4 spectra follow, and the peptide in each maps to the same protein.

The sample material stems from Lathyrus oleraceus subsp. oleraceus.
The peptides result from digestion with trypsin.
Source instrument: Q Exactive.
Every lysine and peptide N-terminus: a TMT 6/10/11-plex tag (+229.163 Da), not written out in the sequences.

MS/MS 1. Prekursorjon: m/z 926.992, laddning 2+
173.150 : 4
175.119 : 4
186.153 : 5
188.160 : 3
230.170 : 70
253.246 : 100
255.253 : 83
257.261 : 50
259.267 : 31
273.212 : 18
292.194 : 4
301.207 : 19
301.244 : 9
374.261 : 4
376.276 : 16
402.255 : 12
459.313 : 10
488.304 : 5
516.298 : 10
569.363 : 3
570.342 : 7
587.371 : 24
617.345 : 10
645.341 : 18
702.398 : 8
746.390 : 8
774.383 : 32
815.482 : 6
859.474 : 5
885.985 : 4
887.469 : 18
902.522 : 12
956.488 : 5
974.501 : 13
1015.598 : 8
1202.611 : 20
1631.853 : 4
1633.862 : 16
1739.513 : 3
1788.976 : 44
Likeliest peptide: ATNEELSLDQM[+15.9949]K 99%
Fragment annotation: 230.170 = tag ion, 273.212 = a1, 301.207 = b1, 374.261 = a2, 376.276 = y1, 402.255 = b2, 459.313 = y2-CH4SO, 488.304 = a3, 516.298 = b3, 587.371 = y3-CH4SO, 617.345 = a4, 645.341 = b4, 702.398 = y4-CH4SO, 746.390 = a5, 774.383 = b5, 815.482 = y5-CH4SO, 859.474 = a6, 887.469 = b6, 902.522 = y6-CH4SO, 956.488 = b7-H2O, 974.501 = b7, 1015.598 = y7-CH4SO, 1202.611 = b9

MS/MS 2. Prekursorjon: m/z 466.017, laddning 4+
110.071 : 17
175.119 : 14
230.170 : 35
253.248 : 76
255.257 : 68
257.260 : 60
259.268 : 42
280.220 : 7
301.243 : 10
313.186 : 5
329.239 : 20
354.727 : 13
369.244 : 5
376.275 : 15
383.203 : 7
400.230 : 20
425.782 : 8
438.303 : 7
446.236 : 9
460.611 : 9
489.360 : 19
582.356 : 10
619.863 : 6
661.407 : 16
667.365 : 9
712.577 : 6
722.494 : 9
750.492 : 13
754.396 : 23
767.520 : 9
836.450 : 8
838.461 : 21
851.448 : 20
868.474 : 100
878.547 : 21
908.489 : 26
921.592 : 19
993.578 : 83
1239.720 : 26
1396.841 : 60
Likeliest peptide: KYQDPSQRPQR 99%
Fragment annotation: 175.119 = y1, 230.170 = tag ion, 383.203 = y3-NH3, 400.230 = y3, 667.365 = y5-NH3, 722.494 = a2, 750.492 = b2, 754.396 = y6-NH3, 851.448 = y7-NH3, 868.474 = y7, 878.547 = b3, 993.578 = b4

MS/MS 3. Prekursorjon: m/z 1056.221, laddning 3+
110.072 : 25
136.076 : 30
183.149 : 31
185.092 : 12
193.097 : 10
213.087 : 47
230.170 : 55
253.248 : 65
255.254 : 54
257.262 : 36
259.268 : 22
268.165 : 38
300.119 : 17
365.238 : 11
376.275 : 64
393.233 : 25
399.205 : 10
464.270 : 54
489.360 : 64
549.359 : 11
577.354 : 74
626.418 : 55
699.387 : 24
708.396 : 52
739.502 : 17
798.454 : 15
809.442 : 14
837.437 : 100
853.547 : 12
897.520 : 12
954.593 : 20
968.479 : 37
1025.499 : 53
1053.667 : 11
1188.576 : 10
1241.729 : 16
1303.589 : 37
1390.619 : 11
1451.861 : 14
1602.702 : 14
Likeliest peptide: YALMEMGYDSPDLPIGMVTNLHLK 99%
Fragment annotation: 110.072 = immonium H, 136.076 = immonium Y, 185.092 = SP internal, 213.087 = PD internal, 230.170 = tag ion, 268.165 = PIG internal, 300.119 = DSP internal, 365.238 = a1, 376.275 = y1, 393.233 = b1, 399.205 = PIGM internal, 464.270 = b2, 489.360 = y2, 549.359 = a3, 577.354 = b3, 626.418 = y3, 708.396 = b4, 739.502 = y4, 809.442 = a5, 837.437 = b5, 853.547 = y5, 954.593 = y6, 968.479 = b6, 1025.499 = b7, 1053.667 = y7, 1241.729 = y9, 1303.589 = b9, 1390.619 = b10, 1451.861 = y11, 1602.702 = b12

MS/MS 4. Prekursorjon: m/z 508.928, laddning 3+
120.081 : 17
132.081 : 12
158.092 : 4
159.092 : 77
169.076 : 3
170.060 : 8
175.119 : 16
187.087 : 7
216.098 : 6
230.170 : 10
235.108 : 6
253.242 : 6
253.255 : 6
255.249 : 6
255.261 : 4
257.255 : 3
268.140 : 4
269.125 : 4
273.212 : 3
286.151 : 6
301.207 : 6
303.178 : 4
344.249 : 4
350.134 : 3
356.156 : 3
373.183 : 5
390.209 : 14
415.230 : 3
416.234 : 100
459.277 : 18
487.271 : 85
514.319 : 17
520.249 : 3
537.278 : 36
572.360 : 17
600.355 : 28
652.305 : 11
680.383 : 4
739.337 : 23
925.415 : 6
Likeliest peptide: ADAIWSDFSQR 99%
Fragment annotation: 120.081 = immonium F, 158.092 = y1-NH3, 159.092 = immonium W, 175.119 = y1, 216.098 = SQ internal, 230.170 = tag ion, 235.108 = FS internal, 273.212 = a1, 286.151 = y2-NH3, 301.207 = b1, 303.178 = y2, 350.134 = SDF internal, 373.183 = y3-NH3, 390.209 = y3, 416.234 = b2, 459.277 = a3, 487.271 = b3, 520.249 = y4-NH3, 537.278 = y4, 572.360 = a4, 600.355 = b4, 652.305 = y5, 739.337 = y6, 925.415 = y7

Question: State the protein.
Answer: Poly [ADP-ribose] polymerase (KIW84_074439, A0A9D4VTX5, Pisum sativum).

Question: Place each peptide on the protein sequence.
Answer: ATNEELSLDQMK (68-79), KYQDPSQRPQR (169-179), YALMEMGYDSPDLPIGMVTNLHLK (472-495), ADAIWSDFSQR (518-528).

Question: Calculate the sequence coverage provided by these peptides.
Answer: That is 58 of 813 residues, so 7%.